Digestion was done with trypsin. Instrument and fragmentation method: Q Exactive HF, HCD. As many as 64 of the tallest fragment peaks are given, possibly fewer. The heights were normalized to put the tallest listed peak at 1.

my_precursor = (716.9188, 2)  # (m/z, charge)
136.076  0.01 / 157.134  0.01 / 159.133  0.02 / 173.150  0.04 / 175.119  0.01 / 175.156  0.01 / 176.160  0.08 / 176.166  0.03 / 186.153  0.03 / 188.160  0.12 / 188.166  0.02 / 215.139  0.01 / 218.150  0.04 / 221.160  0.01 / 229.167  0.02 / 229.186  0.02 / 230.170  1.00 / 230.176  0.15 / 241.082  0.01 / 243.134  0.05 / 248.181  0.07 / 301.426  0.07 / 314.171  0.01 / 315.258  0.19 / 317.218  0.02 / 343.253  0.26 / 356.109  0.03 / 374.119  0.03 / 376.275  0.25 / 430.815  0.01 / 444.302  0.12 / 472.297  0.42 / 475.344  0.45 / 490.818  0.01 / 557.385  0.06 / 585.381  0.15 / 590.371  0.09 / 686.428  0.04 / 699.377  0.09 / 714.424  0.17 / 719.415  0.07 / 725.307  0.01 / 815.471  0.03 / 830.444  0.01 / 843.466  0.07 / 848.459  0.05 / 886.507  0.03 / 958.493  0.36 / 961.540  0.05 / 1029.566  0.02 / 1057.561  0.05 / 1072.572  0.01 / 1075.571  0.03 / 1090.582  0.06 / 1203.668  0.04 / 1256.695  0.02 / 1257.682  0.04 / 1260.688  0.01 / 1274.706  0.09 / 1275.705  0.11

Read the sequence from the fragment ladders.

Given a precursor m/z of 716.9188 and a charge of 2+, the neutral mass equals 1431.823 Da.

y ladder, starting at 19.018 for water plus a proton, read from the C-terminus:
y1 376.275: +357.257 = K(+229.16)
y2 475.344: +99.069 = V
y3 590.371: +115.027 = D
y4 719.415: +129.044 = E
y5 848.459: +129.044 = E
y6 961.540: +113.081 = L/I
y7 1090.582: +129.042 = E
Subtract the last y ion from the whole peptide (MH+): 342.25 = L/I with the terminal +229.16

Series: b; read from: N-terminus; start: a proton (1.007):
b1 343.253: +342.246 = L/I with the terminal +229.16
b2 472.297: +129.044 = E
b3 585.381: +113.084 = L/I
b4 714.424: +129.043 = E
b5 843.466: +129.042 = E
b6 958.493: +115.027 = D
b7 1057.561: +99.068 = V
Last b -> MH+ - H2O (whole peptide): 357.26 = K(+229.16)

[+229.1629]-LELEEDVK[+229.1629] matches; calculated mass 1431.823 Da. The masses do not tell L from I, so that choice is not read from the ladders.

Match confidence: 99%
Assignments:
215.139  int EL-28
230.170  intact tag
243.134  int EL
315.258  a1
343.253  b1
356.109  int EED-18
374.119  int EED
376.275  y1
444.302  a2
472.297  b2
475.344  y2
557.385  a3
585.381  b3
590.371  y3
686.428  a4
714.424  b4
719.415  y4
815.471  a5
830.444  y5-18
843.466  b5
848.459  y5
958.493  b6
961.540  y6
1029.566  a7
1057.561  b7
1072.572  y7-18
1090.582  y7